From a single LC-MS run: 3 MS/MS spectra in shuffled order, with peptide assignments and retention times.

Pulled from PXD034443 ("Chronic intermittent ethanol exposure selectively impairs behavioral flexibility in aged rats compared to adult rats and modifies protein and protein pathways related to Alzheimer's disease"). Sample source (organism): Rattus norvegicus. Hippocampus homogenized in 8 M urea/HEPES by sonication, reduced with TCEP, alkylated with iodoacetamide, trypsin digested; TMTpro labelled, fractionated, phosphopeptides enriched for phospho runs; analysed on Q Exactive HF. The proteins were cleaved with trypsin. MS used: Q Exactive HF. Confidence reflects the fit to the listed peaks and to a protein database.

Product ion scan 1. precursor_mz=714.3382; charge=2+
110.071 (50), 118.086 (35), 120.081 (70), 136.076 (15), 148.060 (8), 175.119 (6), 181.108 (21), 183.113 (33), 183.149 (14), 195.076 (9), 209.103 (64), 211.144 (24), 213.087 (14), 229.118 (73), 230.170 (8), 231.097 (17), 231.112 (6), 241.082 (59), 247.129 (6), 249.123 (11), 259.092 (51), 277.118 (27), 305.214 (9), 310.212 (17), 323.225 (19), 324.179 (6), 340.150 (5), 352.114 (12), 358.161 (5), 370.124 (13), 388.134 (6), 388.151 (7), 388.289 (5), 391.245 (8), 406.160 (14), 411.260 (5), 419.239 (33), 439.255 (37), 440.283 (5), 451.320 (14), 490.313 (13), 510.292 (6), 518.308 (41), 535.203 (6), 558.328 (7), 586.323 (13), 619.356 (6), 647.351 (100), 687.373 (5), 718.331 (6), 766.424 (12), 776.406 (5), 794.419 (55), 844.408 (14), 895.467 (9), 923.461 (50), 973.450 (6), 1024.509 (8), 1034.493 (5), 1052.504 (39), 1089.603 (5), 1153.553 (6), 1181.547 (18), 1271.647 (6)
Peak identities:
118.09 y1
247.13 y2
209.10 b2
419.24 b4
518.31 b5
647.35 b6
324.18 b6^2
794.42 b7
923.46 b8
1052.50 b9
1181.55 b10
229.12 y2-H2O
358.16 y3-H2O
776.41 b7-H2O
1034.49 b9-H2O
181.11 a2
391.25 a4
490.31 a5
619.36 a6
766.42 a7
895.47 a8
1024.51 a9
1153.55 a10
183.15 int. PL-CO
211.14 int. PL
231.10 int. EE-CO
241.08 int. EE-H2O
249.12 int. EF-CO
259.09 int. EE
277.12 int. EF
310.21 int. PLV
370.12 int. EEE-H2O
388.13 int. EEE
388.15 int. EFE-H2O
406.16 int. EFE
439.26 int. PLVE
535.20 int. EFEE
586.32 int. PLVEF
110.07 immonium H
120.08 immonium F
Potential peptides:
#1 HAPLVEFEEEEV [almost certain]
tR = 61.9 min

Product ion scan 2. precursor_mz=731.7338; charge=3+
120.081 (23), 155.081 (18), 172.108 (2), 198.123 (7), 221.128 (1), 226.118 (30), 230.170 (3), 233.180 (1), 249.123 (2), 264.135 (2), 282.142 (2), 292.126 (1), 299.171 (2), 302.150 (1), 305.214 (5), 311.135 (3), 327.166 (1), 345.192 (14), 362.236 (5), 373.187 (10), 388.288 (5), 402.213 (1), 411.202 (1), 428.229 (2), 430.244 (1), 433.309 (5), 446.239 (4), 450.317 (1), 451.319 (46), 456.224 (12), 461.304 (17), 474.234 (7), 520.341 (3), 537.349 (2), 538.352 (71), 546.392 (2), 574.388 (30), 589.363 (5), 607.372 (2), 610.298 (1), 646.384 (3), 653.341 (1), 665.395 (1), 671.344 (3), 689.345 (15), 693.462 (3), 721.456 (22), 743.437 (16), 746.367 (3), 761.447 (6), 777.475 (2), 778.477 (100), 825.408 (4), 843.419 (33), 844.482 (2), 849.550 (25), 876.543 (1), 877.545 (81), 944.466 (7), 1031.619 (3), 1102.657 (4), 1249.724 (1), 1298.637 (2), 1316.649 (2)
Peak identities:
451.32 y1
538.35 y2
689.35 y3
746.37 y4
843.42 y5
944.47 y6
610.30 y9^2
1316.65 y10
362.24 b1
461.30 b2
574.39 b3
721.46 b4
778.48 b5
877.55 b6
1031.62 b8
1102.66 b9
1249.72 b10
520.34 y2-H2O
825.41 y5-H2O
1298.64 y10-H2O
433.31 a2
546.39 a3
693.46 a4
849.55 a6
155.08 int. PG
221.13 int. FT-CO
226.12 int. PGA
249.12 int. FT
373.19 int. PGAF
474.23 int. PGAFT
120.08 immonium F
305.21 whole tag
Potential peptides:
#1 [TMTpro]-GVLFGVPGAFTPGC[Trioxidation]SK[TMTpro] [highly likely]
tR = 100.0 min

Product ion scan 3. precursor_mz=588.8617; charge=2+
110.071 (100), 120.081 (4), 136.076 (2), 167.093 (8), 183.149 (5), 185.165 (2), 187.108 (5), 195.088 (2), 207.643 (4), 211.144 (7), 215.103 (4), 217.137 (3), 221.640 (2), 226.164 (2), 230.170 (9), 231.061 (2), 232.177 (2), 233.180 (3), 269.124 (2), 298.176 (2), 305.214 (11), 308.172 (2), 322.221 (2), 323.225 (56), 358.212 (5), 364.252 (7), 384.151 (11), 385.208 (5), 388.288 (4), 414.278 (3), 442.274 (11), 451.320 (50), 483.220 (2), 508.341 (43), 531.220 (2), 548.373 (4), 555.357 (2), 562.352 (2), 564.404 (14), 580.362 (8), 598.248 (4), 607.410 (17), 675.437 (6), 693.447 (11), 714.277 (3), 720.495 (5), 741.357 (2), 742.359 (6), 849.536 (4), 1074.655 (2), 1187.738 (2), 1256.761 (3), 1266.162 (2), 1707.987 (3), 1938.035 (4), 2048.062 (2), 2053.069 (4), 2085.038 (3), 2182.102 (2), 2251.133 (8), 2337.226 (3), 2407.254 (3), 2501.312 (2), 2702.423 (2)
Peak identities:
451.32 y1
580.36 y2
693.45 y3
849.54 y5
215.10 b2
385.21 b4
562.35 y2-H2O
675.44 y3-H2O
187.11 a2
305.21 whole tag
Potential peptides:
#1 DVIGVLEK[TMTpro] [almost certain]
tR = 67.9 min